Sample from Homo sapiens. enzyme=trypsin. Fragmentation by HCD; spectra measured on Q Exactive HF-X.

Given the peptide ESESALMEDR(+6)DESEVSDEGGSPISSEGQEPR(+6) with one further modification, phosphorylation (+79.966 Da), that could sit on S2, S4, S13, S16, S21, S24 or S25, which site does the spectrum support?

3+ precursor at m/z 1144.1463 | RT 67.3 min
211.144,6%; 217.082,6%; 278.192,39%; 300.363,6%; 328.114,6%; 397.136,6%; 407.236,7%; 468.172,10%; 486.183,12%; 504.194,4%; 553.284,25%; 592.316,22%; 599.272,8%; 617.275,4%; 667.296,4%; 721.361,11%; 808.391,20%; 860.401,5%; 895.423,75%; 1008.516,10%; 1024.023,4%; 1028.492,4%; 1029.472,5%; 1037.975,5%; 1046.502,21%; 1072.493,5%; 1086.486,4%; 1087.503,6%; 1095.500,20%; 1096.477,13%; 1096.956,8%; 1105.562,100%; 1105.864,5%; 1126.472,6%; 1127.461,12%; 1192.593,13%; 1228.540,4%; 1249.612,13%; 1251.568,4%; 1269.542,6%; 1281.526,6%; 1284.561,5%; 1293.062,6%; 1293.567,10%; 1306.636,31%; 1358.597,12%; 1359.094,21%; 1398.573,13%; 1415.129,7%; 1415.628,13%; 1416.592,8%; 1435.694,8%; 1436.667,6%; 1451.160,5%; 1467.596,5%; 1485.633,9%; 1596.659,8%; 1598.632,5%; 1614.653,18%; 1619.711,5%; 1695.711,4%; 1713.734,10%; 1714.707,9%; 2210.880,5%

The modification resides on S16; written in full, ESESALMEDR(+6)DESEVS(ph)DEGGSPISSEGQEPR(+6). b(13) at 1485.633, b(14) at 1614.653 and b(15) at 1713.734 can be matched with the modification on S16, but not with it on S13. The ion evidence from y(11) at 1192.593, y(12) at 1249.612 and y(13) at 1306.636 matches a modified S16 and not a modification on S21. A modification at S16 accounts for y(8) at 895.423, y(10) at 1105.562 and y(13) at 1306.636, whereas one at S24 does not.

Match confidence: very strong, 98%
Peak assignments: 278.19 [y(2)], 407.24 [y(3)], 592.32 [y(5)], 721.36 [y(6)], 808.39 [y(7)], 895.42 [y(8)], 1008.52 [y(9)], 1105.56 [y(10)], 553.28 [y(10)++], 1192.59 [y(11)], 1249.61 [y(12)], 1306.64 [y(13)], 1435.69 [y(14)], 217.08 [b(2)], 504.19 [b(5)], 617.28 [b(6)], 1269.54 [b(11)], 1398.57 [b(12)], 1485.63 [b(13)], 1614.65 [b(14)], 1713.73 [b(15)], 1619.71 [y(16)-H3PO4], 1228.54 [y(23)-H3PO4++], 1293.06 [y(24)-H3PO4++], 1358.60 [y(25)-H3PO4++], 1415.13 [y(26)-H3PO4++], 328.11 [b(3)-H2O], 486.18 [b(5)-H2O], 599.27 [b(6)-H2O], 1467.60 [b(13)-H2O], 1596.66 [b(14)-H2O], 1695.71 [b(15)-H2O], 211.14 [internal PI], 1293.57 [y(24)-H3PO4++ isotope], 1359.09 [y(25)-H3PO4++ isotope], 1415.63 [y(26)-H3PO4++ isotope]